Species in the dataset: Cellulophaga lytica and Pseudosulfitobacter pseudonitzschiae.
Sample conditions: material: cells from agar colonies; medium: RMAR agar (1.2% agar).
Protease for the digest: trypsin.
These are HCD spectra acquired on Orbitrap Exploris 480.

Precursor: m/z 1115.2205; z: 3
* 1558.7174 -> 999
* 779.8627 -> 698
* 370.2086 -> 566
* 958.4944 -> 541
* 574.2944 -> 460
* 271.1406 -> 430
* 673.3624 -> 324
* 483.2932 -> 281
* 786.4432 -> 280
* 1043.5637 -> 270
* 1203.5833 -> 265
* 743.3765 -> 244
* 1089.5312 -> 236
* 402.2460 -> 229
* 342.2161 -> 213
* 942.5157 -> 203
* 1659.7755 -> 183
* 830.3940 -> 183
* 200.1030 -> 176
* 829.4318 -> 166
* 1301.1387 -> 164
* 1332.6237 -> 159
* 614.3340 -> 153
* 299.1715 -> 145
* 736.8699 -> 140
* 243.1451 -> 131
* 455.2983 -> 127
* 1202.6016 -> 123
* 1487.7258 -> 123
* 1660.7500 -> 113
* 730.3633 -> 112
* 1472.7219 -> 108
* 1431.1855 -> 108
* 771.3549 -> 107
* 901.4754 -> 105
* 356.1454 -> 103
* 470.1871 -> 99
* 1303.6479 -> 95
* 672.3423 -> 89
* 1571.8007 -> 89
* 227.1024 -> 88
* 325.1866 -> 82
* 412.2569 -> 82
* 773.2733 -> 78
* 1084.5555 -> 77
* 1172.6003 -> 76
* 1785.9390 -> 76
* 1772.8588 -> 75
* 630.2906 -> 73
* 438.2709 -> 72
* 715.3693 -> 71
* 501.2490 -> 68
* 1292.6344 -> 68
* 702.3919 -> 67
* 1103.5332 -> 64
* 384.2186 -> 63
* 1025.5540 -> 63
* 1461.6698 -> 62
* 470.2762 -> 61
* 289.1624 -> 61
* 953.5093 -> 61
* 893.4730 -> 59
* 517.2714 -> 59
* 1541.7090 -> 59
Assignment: AAGAVIMEPIMKMEVLTPEENMGDIVGDLNR, probability 99%
Modified residues: none | Elemental formula: C142H239N37O47S4 | Bonds covered: 25 of 30 | Protein's organism: Cellulophaga lytica | Measured neutral mass: 3342.640 Da
What each peak is: b3 = 200.1030, internal-EP = 227.1024, a4 = 243.1451, b4 = 271.1406, y2 = 289.1624, internal-AGAV = 299.1715, a5 = 342.2161, internal-PEE = 356.1454, b5 = 370.2086, y3 = 402.2460, a6 = 455.2983, internal-PEEN = 470.1871, b6 = 483.2932, y4 = 517.2714, y5 = 574.2944, b7 = 614.3340, b13^2+ = 672.3423, y6 = 673.3624, internal-PIMKME = 730.3633, b14^2+ = 736.8699, b8 = 743.3765, y14-17^2+ = 771.3549, y14^2+ = 779.8627, y7 = 786.4432, y15^2+ = 830.3940, b17^2+ = 893.4730, y8 = 901.4754, b10 = 953.5093, y9 = 958.4944, b11 = 1084.5555, y10 = 1089.5312, y11 = 1203.5833, y23-17^2+ = 1292.6344, y23^2+ = 1301.1387, y12 = 1332.6237, y25^2+ = 1431.1855, y13 = 1461.6698, b14 = 1472.7219, y26^2+ = 1487.7258, y14 = 1558.7174, b15 = 1571.8007, y15 = 1659.7755, y16 = 1772.8588, b17 = 1785.9390